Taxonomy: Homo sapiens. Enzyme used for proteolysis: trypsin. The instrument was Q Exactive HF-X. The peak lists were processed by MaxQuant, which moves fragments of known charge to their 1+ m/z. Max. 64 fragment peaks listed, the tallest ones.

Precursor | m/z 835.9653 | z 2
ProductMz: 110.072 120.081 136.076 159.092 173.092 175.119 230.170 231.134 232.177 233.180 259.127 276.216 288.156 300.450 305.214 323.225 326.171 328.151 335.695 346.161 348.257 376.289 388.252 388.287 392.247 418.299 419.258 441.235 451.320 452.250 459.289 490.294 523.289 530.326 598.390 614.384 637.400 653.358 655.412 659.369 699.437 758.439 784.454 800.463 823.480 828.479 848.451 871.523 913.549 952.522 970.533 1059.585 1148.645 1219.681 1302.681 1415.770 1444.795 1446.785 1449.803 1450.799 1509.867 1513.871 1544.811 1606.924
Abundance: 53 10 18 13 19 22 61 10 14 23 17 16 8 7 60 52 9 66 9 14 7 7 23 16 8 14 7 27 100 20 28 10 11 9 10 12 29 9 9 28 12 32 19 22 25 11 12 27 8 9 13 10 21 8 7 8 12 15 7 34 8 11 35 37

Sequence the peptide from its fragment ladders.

Neutral mass 1669.916 Da (precursor m/z 835.9653, 2+).

y ions: C-terminus first, starting mass water plus a proton (19.018):
y1 451.320: +432.302 = K(+304.21)
y2 637.400: +186.080 = W
y3 823.480: +186.080 = W
y4 952.522: +129.042 = E
y6 1148.645: +196.123 = a gap that could be P + V
y7 1219.681: +71.036 = A
From the last y ion to the intact peptide (MH+): 451.24 = M(+15.99) with the terminal +304.21

The b series goes from the N-terminus, and its starting value is a proton (1.007):
b1 452.250: +451.243 = M(+15.99) with the terminal +304.21
b2 523.289: +71.039 = A
b ion 848.451: +325.162 = a gap, left open
Beyond the last b ion, up to the whole peptide (MH+, less water): 804.46 = a gap, left open

From these steps alone: [+304.2071]-M[+15.9949]A[196.123]EWWK[+304.2071].

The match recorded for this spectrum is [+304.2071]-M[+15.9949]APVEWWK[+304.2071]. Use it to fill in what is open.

196.123: PV, 196.121 by calculation
The peptide's calculated mass is 1669.915 Da.

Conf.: 99%
Peak identities:
Imm-W 159.092
whole tag 305.214
y1 451.320
b1 452.250
b2-CH4SO 459.289
b2 523.289
y2 637.400
b4-CH4SO 655.412
b5-CH4SO 784.454
y3 823.480
b5 848.451
y4 952.522
b6-CH4SO 970.533
y6 1148.645
y7 1219.681